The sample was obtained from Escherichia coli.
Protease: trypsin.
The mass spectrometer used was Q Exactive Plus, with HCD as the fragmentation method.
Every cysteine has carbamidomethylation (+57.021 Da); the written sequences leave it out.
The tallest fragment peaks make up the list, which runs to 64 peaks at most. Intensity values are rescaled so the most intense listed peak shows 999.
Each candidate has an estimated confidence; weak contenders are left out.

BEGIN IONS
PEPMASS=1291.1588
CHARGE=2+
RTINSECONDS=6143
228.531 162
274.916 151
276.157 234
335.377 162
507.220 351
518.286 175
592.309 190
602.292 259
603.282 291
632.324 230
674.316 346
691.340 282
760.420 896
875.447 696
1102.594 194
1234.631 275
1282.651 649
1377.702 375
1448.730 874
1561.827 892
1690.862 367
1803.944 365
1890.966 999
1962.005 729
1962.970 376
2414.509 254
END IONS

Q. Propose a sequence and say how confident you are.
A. NTYGALASLELAQQFVDKNELEK
How sure: secure

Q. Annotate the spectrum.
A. y2 at 276.16, b5 at 507.22, y4 at 518.29, b6-H2O at 602.29, b6-NH3 at 603.28, y5 at 632.32, b7-NH3 at 674.32, b7 at 691.34, y6 at 760.42, y7 at 875.45, p-NH3^2+ at 1282.65, y11 at 1377.70, y12 at 1448.73, y13 at 1561.83, y14 at 1690.86, y15 at 1803.94, y16 at 1890.97, y17 at 1962.01

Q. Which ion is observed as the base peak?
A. You are looking at y16 at m/z 1890.966, which corresponds to the last 16 residues (SLELAQQFVDKNELEK), charge 1+.